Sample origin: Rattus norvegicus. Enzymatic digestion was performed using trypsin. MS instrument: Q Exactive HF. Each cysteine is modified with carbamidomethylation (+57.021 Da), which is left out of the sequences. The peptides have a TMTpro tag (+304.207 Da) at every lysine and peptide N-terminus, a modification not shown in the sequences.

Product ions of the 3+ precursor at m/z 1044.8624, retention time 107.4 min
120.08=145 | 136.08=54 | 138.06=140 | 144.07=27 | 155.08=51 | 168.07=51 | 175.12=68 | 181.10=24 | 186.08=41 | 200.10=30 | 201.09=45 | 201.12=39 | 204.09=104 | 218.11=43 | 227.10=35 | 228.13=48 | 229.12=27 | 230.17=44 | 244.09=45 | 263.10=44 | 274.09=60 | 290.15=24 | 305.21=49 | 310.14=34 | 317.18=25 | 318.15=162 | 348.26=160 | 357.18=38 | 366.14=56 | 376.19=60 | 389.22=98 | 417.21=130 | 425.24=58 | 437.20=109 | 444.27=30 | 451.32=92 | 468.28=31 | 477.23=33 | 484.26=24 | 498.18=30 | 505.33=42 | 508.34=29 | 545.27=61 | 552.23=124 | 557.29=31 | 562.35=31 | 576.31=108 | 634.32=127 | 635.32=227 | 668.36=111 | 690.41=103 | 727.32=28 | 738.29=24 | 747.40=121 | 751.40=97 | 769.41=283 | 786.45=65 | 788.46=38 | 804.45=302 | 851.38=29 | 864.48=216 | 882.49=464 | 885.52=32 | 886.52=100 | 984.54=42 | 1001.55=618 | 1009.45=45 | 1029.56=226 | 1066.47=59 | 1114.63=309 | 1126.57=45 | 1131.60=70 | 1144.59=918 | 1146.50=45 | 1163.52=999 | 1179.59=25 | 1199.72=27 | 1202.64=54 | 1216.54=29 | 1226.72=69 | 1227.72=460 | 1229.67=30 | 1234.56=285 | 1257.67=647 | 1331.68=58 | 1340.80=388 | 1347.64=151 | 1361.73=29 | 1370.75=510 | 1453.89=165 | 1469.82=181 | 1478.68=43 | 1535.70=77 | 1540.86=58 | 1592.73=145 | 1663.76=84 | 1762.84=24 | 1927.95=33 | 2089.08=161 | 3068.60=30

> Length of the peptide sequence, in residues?
Peptide length = 27 residues.

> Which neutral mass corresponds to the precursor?
3131.565 Da. Working: subtract the proton mass 1.00728 from the m/z, then multiply by 3.

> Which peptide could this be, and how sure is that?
{"YAETLFDILVAGGMLAPGGTLADDMMR": "99%"}

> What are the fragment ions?
120.08 [Imm-F] | 136.08 [Imm-Y] | 155.08 [int(PG)] | 175.12 [y1] | 201.09 [int(AE)] | 201.12 [int(DI-CO)] | 228.13 [int(VAG)] | 229.12 [int(DI)] | 263.10 [int(FD)] | 305.21 [intact tag] | 376.19 [int(LFD)] | 437.20 [y3] | 468.28 [b1] | 477.23 [int(TLFD)] | 552.23 [y4] | 668.36 [b3] | 738.29 [y6] | 751.40 [b4-H2O] | 769.41 [b4] | 851.38 [y7] | 864.48 [b5-H2O] | 882.49 [b5] | 1009.45 [y9] | 1029.56 [b6] | 1066.47 [y10] | 1126.57 [b7-H2O] | 1144.59 [b7] | 1146.50 [y11-NH3] | 1163.52 [y11] | 1216.54 [y12-H2O] | 1229.67 [a8] | 1234.56 [y12] | 1257.67 [b8] | 1347.64 [y13] | 1370.75 [b9] | 1469.82 [b10] | 1478.68 [y14] | 1535.70 [y15] | 1540.86 [b11] | 1592.73 [y16] | 1663.76 [y17] | 1762.84 [y18]

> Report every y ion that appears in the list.
y1, y3, y4, y6, y7, y9, y10, y11, y12, y13, y14, y15, y16, y17 and y18.

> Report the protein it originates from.
eIF5-mimic protein 2 (Bzw1, Q6P7P5), residues 66 to 92.

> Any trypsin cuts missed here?
Zero.